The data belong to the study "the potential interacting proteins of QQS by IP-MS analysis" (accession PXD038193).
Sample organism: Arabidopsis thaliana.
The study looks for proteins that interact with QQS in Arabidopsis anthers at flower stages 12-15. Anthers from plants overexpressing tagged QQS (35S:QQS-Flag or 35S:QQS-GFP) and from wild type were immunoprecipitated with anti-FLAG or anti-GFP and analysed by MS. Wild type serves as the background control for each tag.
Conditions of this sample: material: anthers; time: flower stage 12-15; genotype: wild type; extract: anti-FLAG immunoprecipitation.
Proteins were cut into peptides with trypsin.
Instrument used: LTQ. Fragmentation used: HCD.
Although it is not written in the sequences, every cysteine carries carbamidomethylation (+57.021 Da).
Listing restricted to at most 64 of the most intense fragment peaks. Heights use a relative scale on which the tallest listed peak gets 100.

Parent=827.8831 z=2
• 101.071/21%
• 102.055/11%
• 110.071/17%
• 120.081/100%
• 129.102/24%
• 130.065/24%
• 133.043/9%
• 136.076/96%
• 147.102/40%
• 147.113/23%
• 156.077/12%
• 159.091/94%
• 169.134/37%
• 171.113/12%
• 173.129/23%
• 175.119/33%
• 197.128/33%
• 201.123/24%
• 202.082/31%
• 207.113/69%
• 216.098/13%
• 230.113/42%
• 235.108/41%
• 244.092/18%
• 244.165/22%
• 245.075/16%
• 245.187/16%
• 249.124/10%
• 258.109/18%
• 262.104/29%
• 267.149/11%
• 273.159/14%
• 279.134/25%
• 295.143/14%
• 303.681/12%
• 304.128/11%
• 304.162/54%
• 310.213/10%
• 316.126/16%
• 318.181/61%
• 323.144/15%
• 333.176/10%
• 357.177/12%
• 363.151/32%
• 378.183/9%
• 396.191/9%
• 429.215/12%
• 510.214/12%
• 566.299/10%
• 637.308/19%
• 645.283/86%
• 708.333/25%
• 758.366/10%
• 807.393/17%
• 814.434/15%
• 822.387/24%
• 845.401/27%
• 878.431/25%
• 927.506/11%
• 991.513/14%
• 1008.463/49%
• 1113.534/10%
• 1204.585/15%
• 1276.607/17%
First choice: SFGDEQLAVDM[Oxidation]LADK
Confidence: good
Close rivals: -
Calculated monoisotopic mass: 1653.7556 Da
Backbone bonds with an ion: 7 of 14
Observed mass: 1653.752 Da
Specificity: one end was not made by the enzyme
Order not fixed by the main ion series: S1-F2, G3-Q6, D10-L12, A13-D14
Fragment matches: 120.081 is Imm-F, 207.113 is a2+, 235.108 is b2+, 878.431 is y8+, 708.333 is y6+, 129.102 is y1-H2O+, 147.113 is y1+, 101.071 is Imm-Q, 807.393 is y7+, 814.434 is y8-CH4SO+, 991.513 is y9+, 102.055 is Imm-E, 333.176 is y3+